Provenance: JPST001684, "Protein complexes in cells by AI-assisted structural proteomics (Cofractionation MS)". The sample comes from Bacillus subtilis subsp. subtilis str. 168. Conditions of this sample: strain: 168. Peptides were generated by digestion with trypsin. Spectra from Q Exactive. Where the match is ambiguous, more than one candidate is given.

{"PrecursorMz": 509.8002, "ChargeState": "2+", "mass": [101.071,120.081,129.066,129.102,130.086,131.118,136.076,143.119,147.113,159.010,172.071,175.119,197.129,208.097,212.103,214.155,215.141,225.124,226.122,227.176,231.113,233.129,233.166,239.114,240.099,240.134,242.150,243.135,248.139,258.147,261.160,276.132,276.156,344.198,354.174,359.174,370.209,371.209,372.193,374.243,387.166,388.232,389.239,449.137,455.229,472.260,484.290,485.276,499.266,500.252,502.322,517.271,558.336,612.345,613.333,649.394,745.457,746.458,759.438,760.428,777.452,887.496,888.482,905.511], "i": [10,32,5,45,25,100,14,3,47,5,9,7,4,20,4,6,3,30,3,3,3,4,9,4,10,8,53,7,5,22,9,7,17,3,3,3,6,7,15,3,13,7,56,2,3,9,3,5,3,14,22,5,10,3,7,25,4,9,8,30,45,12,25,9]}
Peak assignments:
y1	147.11
y2	276.16
y3	389.24
y4	502.32
y5	649.39
y6	777.45
y7	905.51
b2	242.15
b3	370.21
y1-H2O	129.10
y1-NH3	130.09
y2-H2O	258.15
y6-H2O	759.44
y6-NH3	760.43
y7-H2O	887.50
y7-NH3	888.48
b2-NH3	225.12
b4-H2O	499.27
b4-NH3	500.25
b5-H2O	612.35
b5-NH3	613.33
a2	214.16
int(LE-CO)	215.14
int(IL)	227.18
int(FI-CO)	233.17
int(LE)	243.14
int(FI)	261.16
int(FIL)	374.24
imm. Q	101.07
imm. F	120.08
Proposed sequence: LQQFILEK
Confidence in the match: 0.99
Molecular formula: C48H79N11O13; Calculated mass: 1017.5859 Da; Explained intensity: 65%; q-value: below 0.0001; Protein: Oligopeptidase PepF (pepF, O31605); Location: 190-197; Organism: Bacillus subtilis; Stretches of unproven order: none